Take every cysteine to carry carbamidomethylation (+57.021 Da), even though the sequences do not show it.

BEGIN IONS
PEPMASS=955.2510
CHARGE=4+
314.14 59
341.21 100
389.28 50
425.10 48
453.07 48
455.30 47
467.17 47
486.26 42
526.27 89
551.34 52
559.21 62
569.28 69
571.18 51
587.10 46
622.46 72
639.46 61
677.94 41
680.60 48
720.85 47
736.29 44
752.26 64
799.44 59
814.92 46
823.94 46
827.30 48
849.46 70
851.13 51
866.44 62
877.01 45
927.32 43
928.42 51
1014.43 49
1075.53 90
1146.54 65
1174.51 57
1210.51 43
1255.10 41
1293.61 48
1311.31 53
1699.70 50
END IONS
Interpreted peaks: b3 (341.21); y3 (389.28); b4 (455.30); b5 (526.27); b6 (639.46); y19+++ (680.60); b7 (736.29); b8 (849.46); y8 (866.44); y23++ (1255.10)
ID: IVQNALPIFAELENNLNILASTETTNQSTTTSNKK (high)
Theoretical neutral mass: 3816.9745 Da; Precursor mass error: +0.1 ppm; Source protein: Putative CheA signal transduction histidine kinases (Tery_2347, Q112K7); Observed mass: 3816.975 Da

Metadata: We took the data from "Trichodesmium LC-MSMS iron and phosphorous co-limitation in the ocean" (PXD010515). This one is from Trichodesmium erythraeum IMS101. Sample details: strain: IMS101. The protein sample was treated with trypsin for digestion. MS used: Orbitrap Fusion. The fragment scans are low resolution (about ±0.5 m/z).